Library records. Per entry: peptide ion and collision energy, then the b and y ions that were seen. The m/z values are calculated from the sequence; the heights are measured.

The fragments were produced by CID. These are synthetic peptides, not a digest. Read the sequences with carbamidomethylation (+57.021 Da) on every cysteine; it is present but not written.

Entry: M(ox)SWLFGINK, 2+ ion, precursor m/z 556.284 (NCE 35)
1. 216.134|13 y4^2+
2. 235.075|174 b2
3. 261.156|293 y2
4. 289.668|3 y5^2+
5. 346.211|2 y6^2+
6. 374.240|56 y3
7. 421.154|587 b3
8. 431.261|635 y4
9. 439.250|56 y7^2+
10. 482.766|10 y8^2+
11. 534.238|382 b4
12. 578.330|1000 y5
13. 681.307|176 b5
14. 691.414|900 y6
15. 738.328|58 b6
16. 851.412|254 b7
17. 877.493|602 y7
18. 964.525|115 y8
19. 965.455|105 b8

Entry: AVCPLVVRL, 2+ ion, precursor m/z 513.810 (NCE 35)
1. 171.113|26 b2
2. 288.203|68 y2
3. 300.216|1 y5^2+
4. 331.143|280 b3
5. 348.742|6 y6^2+
6. 387.271|71 y3
7. 428.196|5 b4
8. 428.757|1000 y7^2+
9. 448.263|105 b8^2+
10. 478.292|8 y8^2+
11. 486.340|39 y4
12. 541.280|18 b5
13. 599.424|13 y5
14. 640.349|55 b6
15. 696.477|526 y6
16. 739.417|43 b7
17. 856.507|110 y7
18. 895.518|8 b8

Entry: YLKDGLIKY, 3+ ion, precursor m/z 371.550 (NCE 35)
1. 182.081|76 y1
2. 203.128|16 b3^2+
3. 212.134|65 y3^2+
4. 260.642|28 b4^2+
5. 268.676|44 y4^2+
6. 277.155|103 b2
7. 289.153|21 b5^2+
8. 297.186|9 y5^2+
9. 310.176|107 y2
10. 345.695|102 b6^2+
11. 402.237|5 b7^2+
12. 405.250|13 b3
13. 418.747|831 y7^2+
14. 423.260|536 y3
15. 466.284|48 b8^2+
16. 475.289|1000 y8^2+
17. 520.277|14 b4
18. 536.344|17 y4
19. 577.298|37 b5
20. 593.366|21 y5
21. 690.382|34 b6
22. 708.393|27 y6
23. 803.466|18 b7
24. 836.488|1 y7

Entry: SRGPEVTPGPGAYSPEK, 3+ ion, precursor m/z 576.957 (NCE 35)
1. 187.108|1 y3^2+
2. 199.611|1 b4^2+
3. 244.140|2 b2
4. 264.132|1 b5^2+
5. 276.155|1 y2
6. 301.162|1 b3
7. 312.155|1 y5^2+
8. 313.666|5 b6^2+
9. 347.674|1 y6^2+
10. 364.190|92 b7^2+
11. 373.208|8 y3
12. 376.185|1 y7^2+
13. 398.215|2 b4
14. 412.717|14 b8^2+
15. 424.711|145 y8^2+
16. 441.227|68 b9^2+
17. 453.222|2 y9^2+
18. 460.240|15 y4
19. 489.754|12 b10^2+
20. 501.748|1000 y10^2+
21. 518.265|11 b11^2+
22. 527.257|14 b5
23. 552.272|98 y11^2+
24. 553.783|46 b12^2+
25. 601.806|2 y12^2+
26. 623.304|26 y5
27. 626.326|59 b6
28. 635.315|29 b13^2+
29. 666.328|1 y13^2+
30. 678.831|15 b14^2+
31. 694.341|12 y6
32. 714.854|1 y14^2+
33. 727.357|406 b15^2+
34. 727.373|406 b7
35. 743.365|5 y15^2+
36. 751.362|15 y7
37. 791.878|10 b16^2+
38. 821.415|1 y16^2+
39. 824.426|1 b8
40. 848.415|55 y8
41. 881.448|50 b9
42. 905.436|28 y9
43. 978.500|1 b10
44. 1002.489|88 y10
45. 1035.522|1 b11
46. 1103.537|3 y11
47. 1106.559|1 b12
48. 1453.707|1 b15

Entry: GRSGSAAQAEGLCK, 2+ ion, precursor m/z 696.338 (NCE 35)
1. 214.130|20 b2
2. 294.148|3 b7^2+
3. 301.162|16 b3
4. 307.143|445 y2
5. 358.178|21 b8^2+
6. 358.183|21 b4
7. 393.696|12 b9^2+
8. 403.197|3 y7^2+
9. 420.228|62 y3
10. 445.215|33 b5
11. 458.218|15 b10^2+
12. 474.234|3 y9^2+
13. 477.249|654 y4
14. 486.728|51 b11^2+
15. 516.253|82 b6
16. 543.270|64 b12^2+
17. 587.290|214 b7
18. 606.292|229 y5
19. 623.286|53 b13^2+
20. 667.828|18 y13^2+
21. 677.329|321 y6
22. 715.348|354 b8
23. 786.385|308 b9
24. 805.387|93 y7
25. 876.424|121 y8
26. 915.428|1000 b10
27. 947.461|72 y9
28. 972.449|318 b11
29. 1034.494|27 y10
30. 1085.533|984 b12
31. 1091.515|57 y11
32. 1178.547|129 y12
33. 1245.564|262 b13

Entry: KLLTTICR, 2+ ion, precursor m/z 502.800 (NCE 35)
1. 175.119|26 y1
2. 228.663|3 b4^2+
3. 242.186|91 b2
4. 275.144|8 y4^2+
5. 279.186|2 b5^2+
6. 335.150|51 y2
7. 355.270|98 b3
8. 382.210|11 y6^2+
9. 415.744|7 b7^2+
10. 438.752|105 y7^2+
11. 448.234|129 y3
12. 456.318|60 b4
13. 549.281|258 y4
14. 557.366|33 b5
15. 650.329|663 y5
16. 670.450|25 b6
17. 763.413|1000 y6
18. 830.480|20 b7
19. 876.497|659 y7

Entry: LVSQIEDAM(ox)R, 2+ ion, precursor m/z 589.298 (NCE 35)
1. 175.119|20 y1
2. 213.160|214 b2
3. 300.192|55 b3
4. 319.134|1 y5^2+
5. 322.154|63 y2
6. 375.676|10 y6^2+
7. 393.191|153 y3
8. 428.250|130 b4
9. 439.705|45 y7^2+
10. 483.221|901 y8^2+
11. 508.218|312 y4
12. 532.756|71 y9^2+
13. 541.334|336 b5
14. 637.261|997 y5
15. 670.377|108 b6
16. 750.345|673 y6
17. 785.404|65 b7
18. 856.441|34 b8
19. 878.404|124 y7
20. 965.436|1000 y8
21. 1003.477|53 b9
22. 1064.504|13 y9

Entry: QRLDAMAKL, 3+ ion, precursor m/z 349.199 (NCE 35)
1. 132.102|163 y1
2. 143.087|6 b2^2+
3. 166.121|7 y3^2+
4. 199.629|25 b3^2+
5. 231.641|163 y4^2+
6. 257.143|132 b4^2+
7. 260.197|85 y2
8. 267.159|102 y5^2+
9. 285.167|53 b2
10. 292.661|392 b5^2+
11. 324.673|11 y6^2+
12. 331.234|1000 y3
13. 358.181|45 b6^2+
14. 381.215|60 y7^2+
15. 398.251|23 b3
16. 457.747|267 b8^2+
17. 459.265|80 y8^2+
18. 462.274|335 y4
19. 513.278|112 b4
20. 533.312|165 y5
21. 584.315|278 b5
22. 648.339|13 y6
23. 715.356|7 b6
24. 761.423|7 y7
25. 786.393|13 b7